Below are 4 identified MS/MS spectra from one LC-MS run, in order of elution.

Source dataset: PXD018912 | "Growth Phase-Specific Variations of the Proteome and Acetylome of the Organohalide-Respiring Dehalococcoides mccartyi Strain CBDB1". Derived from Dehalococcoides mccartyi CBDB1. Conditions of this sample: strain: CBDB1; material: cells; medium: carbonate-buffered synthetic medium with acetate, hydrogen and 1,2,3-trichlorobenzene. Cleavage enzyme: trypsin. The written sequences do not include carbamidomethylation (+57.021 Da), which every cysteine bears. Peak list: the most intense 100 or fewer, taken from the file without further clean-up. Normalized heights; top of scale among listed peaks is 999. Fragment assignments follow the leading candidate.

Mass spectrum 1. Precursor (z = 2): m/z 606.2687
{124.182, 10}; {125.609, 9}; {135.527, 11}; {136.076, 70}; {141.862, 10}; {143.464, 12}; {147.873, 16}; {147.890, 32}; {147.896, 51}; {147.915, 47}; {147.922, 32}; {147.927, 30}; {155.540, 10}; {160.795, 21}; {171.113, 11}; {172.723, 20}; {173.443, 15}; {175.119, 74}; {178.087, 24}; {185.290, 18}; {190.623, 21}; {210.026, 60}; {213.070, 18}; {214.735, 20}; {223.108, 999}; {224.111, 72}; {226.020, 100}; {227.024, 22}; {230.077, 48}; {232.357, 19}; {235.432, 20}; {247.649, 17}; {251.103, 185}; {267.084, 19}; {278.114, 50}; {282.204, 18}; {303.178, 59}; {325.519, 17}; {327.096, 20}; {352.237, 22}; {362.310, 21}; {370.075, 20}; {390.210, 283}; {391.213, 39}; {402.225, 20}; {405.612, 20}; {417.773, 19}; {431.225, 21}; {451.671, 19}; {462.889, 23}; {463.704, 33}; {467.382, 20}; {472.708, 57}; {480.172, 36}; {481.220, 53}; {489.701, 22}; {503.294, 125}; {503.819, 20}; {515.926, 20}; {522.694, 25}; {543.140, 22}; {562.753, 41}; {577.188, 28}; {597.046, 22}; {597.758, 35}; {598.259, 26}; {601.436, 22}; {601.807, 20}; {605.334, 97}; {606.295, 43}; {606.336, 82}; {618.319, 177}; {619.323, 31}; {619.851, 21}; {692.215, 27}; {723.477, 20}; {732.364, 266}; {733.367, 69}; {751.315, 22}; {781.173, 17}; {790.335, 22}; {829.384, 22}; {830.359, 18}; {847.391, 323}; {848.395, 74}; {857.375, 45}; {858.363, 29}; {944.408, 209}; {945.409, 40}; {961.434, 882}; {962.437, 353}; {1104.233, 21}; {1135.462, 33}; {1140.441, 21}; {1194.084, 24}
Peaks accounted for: 136.076 imm. Y, 175.119 y1, 223.108 a2, 224.111 a2 isotope, 230.077 int. ND, 251.103 b2, 278.114 int. YN, 303.178 y2, 390.210 y3, 391.213 y3 isotope, 472.708 y8-NH3++, 480.172 b4, 481.220 y8++, 503.294 y4, 562.753 y9++, 577.188 b5-NH3, 597.758 precursor-NH3++, 598.259 precursor-NH3++ isotope, 618.319 y5, 619.323 y5 isotope, 692.215 b6-NH3, 732.364 y6, 733.367 y6 isotope, 829.384 y7-H2O, 830.359 y7-NH3, 847.391 y7, 848.395 y7 isotope, 944.408 y8-NH3, 945.409 y8-NH3 isotope, 961.434 y8, 962.437 y8 isotope
Match: SYNDNDLSQR
Confidence: 99%
Other contenders: n/a
Mods: none; Share of listed intensity explained: 74%; Bonds covered: 9 of 9; Source protein: glutamine synthetase (glnA, A0A916NW37); Order taken from the database: none

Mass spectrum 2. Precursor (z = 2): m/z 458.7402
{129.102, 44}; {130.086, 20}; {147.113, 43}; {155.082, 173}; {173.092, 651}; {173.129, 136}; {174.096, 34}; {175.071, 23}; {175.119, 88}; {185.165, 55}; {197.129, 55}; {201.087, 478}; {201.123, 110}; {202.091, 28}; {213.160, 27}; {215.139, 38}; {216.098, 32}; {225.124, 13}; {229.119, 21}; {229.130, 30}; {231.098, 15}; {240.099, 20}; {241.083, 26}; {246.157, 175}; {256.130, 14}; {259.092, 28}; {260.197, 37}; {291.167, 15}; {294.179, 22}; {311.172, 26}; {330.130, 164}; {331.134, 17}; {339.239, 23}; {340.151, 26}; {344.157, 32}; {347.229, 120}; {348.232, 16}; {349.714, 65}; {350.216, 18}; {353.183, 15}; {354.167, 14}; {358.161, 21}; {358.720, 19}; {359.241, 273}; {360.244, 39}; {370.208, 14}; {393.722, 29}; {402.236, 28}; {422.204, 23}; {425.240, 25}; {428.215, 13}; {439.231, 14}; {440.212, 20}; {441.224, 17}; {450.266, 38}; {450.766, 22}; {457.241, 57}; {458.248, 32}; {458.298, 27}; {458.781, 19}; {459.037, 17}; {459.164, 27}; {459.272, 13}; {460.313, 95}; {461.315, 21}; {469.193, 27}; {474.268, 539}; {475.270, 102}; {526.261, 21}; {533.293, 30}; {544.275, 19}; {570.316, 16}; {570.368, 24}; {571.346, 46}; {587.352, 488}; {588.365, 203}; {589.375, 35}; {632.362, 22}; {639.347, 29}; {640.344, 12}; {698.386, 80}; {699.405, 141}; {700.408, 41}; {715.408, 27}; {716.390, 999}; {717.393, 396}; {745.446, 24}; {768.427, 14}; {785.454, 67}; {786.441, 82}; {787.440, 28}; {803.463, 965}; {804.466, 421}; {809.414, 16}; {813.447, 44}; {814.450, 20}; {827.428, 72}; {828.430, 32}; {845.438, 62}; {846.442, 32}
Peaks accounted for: 173.092 a2, 174.096 a2 isotope, 175.119 y1, 201.087 b2, 201.123 int. ID-CO, 202.091 b2 isotope, 229.119 int. ID, 229.130 y2-NH3, 231.098 int. EE-CO, 241.083 int. EE-H2O, 246.157 y2, 259.092 int. EE, 294.179 y5++, 330.130 b3, 331.134 b3 isotope, 340.151 int. EID-H2O, 358.161 int. EID, 359.241 y3, 360.244 y3 isotope, 474.268 y4, 475.270 y4 isotope, 587.352 y5, 698.386 y6-H2O, 716.390 y6, 717.393 y6 isotope, 827.428 y7-H2O, 828.430 y7-H2O isotope, 845.438 y7, 846.442 y7 isotope
Match: AEEIDIAR
Confidence: 99%
Other contenders: n/a
Mods: none; Share of listed intensity explained: 56%; Bonds covered: 7 of 7; Source protein: ATP synthase epsilon chain (atpC, Q3ZZT6); Order taken from the database: none

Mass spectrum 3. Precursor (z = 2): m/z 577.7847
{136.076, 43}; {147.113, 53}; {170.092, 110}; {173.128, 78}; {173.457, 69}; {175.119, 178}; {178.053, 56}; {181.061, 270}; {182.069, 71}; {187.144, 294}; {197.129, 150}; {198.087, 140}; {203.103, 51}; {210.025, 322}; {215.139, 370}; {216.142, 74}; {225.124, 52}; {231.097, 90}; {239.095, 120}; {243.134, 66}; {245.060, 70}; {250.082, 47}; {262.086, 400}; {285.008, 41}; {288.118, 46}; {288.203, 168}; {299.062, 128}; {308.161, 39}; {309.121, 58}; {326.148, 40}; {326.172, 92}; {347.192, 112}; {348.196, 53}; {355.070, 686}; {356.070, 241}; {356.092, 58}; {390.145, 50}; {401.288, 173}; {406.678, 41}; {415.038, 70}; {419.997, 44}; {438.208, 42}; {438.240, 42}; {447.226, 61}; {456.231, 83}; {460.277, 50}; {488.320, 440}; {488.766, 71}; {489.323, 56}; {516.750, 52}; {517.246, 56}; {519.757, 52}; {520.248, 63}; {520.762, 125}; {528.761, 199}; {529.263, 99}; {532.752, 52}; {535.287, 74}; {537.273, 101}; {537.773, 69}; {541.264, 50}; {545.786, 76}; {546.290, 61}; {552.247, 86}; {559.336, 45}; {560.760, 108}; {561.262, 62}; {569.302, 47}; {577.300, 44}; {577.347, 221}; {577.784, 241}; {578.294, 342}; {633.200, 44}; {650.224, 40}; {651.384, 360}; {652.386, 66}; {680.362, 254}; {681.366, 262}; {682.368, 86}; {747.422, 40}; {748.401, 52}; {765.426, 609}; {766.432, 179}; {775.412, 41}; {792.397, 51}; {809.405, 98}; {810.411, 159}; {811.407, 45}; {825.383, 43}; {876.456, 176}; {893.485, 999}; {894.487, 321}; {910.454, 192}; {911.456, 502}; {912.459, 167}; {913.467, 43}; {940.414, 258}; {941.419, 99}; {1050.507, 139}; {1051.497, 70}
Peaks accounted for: 136.076 imm. Y, 175.119 y1, 198.087 b2-CH4SO, 245.060 b2-NH3, 262.086 b2, 288.203 y2, 326.148 b3-CH4SO, 390.145 b3, 401.288 y3, 438.240 y7-H2O++, 488.320 y4, 488.766 y8-CH4SO++, 489.323 y4 isotope, 520.762 y8++, 545.786 precursor-CH4SO++, 546.290 precursor-CH4SO++ isotope, 577.784 precursor++, 650.224 b5-NH3, 651.384 y5, 652.386 y5 isotope, 747.422 y6-H2O, 748.401 y6-NH3, 765.426 y6, 766.432 y6 isotope, 876.456 y7-NH3, 893.485 y7, 894.487 y7 isotope
Match: NM(ox)QNYSLLR
Confidence: 99%
Other contenders: n/a
Mods: oxidation on M2; Share of listed intensity explained: 38%; Bonds covered: 8 of 8; Order taken from the database: none
Looks chimeric with: EITEGYLAEK (2+, m/z 576.79): 147.113 y1, 243.134 b2, 347.192 y3, 460.277 y4, 680.362 y6, 809.405 y7, 910.454 y8

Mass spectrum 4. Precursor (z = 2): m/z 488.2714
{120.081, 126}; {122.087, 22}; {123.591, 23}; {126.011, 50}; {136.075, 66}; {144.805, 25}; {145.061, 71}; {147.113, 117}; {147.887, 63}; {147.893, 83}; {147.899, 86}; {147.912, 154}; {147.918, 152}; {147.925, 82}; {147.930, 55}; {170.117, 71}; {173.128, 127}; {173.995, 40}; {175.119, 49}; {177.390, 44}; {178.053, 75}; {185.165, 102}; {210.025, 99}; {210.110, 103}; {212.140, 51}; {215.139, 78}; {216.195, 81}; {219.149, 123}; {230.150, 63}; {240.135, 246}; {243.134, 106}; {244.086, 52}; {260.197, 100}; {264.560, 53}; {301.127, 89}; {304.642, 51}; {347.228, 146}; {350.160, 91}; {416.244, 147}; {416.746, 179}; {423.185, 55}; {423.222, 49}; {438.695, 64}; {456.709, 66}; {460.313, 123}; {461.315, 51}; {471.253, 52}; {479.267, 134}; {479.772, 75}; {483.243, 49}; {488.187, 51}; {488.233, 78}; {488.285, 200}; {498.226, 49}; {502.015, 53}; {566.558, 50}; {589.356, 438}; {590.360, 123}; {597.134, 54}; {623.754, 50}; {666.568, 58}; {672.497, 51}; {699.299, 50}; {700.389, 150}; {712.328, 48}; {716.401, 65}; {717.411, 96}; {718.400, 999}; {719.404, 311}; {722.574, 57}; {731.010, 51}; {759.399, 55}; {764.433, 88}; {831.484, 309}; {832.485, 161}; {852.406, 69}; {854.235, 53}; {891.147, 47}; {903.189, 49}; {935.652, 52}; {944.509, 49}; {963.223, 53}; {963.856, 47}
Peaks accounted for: 145.061 b2, 147.113 y1, 215.139 int. LE-CO, 230.150 a3, 240.135 b3-H2O, 243.134 int. LE, 260.197 y2, 347.228 y3, 416.244 y7++, 460.313 y4, 461.315 y4 isotope, 479.267 precursor-H2O++, 479.772 precursor-H2O++ isotope, 589.356 y5, 590.360 y5 isotope, 700.389 y6-H2O, 718.400 y6, 719.404 y6 isotope, 831.484 y7, 832.485 y7 isotope
Match: GSLEELSLK
Confidence: 99%
Other contenders: n/a
Mods: none; Share of listed intensity explained: 47%; Bonds covered: 7 of 8; Source protein: Peptidase M20 domain-containing protein 2 (cbdbA520, A0A916NYS8); Order taken from the database: G1-S2